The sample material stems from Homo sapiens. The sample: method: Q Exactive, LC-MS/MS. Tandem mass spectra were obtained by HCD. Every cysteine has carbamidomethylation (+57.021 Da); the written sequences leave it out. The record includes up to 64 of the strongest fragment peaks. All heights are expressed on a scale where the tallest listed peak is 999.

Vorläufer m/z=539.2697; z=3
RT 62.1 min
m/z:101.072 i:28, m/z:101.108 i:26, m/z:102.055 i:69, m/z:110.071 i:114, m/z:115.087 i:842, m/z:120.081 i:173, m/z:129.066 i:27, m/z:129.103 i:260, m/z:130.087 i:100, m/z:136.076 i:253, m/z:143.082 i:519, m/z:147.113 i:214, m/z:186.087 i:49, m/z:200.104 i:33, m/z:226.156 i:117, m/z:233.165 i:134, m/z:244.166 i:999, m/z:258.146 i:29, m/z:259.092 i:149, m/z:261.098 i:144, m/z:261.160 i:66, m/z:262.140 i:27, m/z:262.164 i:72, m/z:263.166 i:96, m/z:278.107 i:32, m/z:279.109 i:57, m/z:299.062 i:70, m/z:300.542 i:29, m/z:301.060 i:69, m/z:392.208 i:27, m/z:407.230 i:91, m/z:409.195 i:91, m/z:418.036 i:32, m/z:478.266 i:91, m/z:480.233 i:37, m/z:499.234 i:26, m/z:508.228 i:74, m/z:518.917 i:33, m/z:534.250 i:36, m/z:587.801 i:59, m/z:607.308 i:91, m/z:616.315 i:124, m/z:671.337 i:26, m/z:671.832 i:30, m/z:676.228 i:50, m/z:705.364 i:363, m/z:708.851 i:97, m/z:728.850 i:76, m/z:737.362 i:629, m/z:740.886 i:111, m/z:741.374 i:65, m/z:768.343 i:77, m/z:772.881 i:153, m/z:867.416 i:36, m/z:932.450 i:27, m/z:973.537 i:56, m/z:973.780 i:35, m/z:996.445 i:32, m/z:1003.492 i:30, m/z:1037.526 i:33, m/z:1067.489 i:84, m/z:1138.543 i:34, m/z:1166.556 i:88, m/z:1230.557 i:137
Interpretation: AAGGQGHAM[Oxidation]IVEAYPK (secure)
Modifications: oxidation on M9; Share of listed intensity explained: 73%; Cleavages seen: 11 of 15; From protein: Trifunctional enzyme subunit beta, mitochondrial (HADHB, P55084); Species: Homo sapiens; Precursor neutral mass: 1614.787 Da; Stretches of unproven order: G4-Q5, A8-V11
Peak annotations: 147.113: y1 | 244.166: y2 | 407.230: y3 | 478.266: y4 | 607.308: y5 | 1037.526: y9 | 587.801: y10(2+) | 616.315: y11(2+) | 708.851: y13(2+) | 737.362: y14(2+) | 772.881: y15(2+) | 143.082: b2 | 200.104: b3 | 1138.543: b12 | 129.103: y1-H2O | 130.087: y1-NH3 | 226.156: y2-H2O | 973.537: y9-CH4SO | 671.337: y12-H2O(2+) | 671.832: y12-NH3(2+) | 705.364: y14-CH4SO(2+) | 728.850: y14-NH3(2+) | 740.886: y15-CH4SO(2+) | 115.087: a2 | 129.066: AG internal | 186.087: GQ internal | 101.072: immonium Q | 101.108: immonium K | 102.055: immonium E | 110.071: immonium H | 136.076: immonium Y